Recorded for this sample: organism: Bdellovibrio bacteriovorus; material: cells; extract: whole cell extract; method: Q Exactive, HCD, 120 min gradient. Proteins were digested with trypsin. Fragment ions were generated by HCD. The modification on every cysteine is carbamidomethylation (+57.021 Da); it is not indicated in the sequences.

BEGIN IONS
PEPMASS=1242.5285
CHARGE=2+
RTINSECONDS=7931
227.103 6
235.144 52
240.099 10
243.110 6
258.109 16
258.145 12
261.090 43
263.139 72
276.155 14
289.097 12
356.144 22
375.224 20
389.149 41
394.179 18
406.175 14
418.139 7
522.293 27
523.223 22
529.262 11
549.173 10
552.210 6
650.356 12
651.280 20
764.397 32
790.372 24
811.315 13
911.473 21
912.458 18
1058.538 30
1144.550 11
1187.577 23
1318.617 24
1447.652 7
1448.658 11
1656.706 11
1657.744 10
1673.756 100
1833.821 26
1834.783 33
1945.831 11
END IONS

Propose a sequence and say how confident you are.
1. YVMEQCPEEMEFFNQFVEK, probability 0.99

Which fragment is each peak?
y13 (1673.756) | b2 (263.139) | a2 (235.144) | int ME (261.090) | int MEQ (389.149) | y6 (764.397) | y8 (1058.538) | y4 (522.293) | y10 (1318.617) | y9 (1187.577) | int PEE (356.144) | b4 (523.223) | y7 (911.473) | b5 (651.280) | y3 (375.224) | b3 (394.179) | int EQ (258.109) | y2 (276.155) | b6 (811.315) | int QC (289.097) | y2-H2O (258.145) | y5 (650.356) | y13-NH3 (1656.706) | y11+i (1448.658) | int EQ-H2O (240.099) | int EQC (418.139) | y11 (1447.652) | int NQ (243.110) | int PE (227.103)

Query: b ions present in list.
b2, b3, b4, b5 and b6.

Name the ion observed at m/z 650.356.
Assignment for m/z 650.356: y5, i.e. the last 5 residues (QFVEK), charge 1+.

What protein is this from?
Asparagine--tRNA ligase (asnS, Q6MP15, Bdellovibrio bacteriovorus), residues 324 to 342.

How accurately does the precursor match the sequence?
The error is -2.4 ppm, given a calculated m/z of 1242.5315.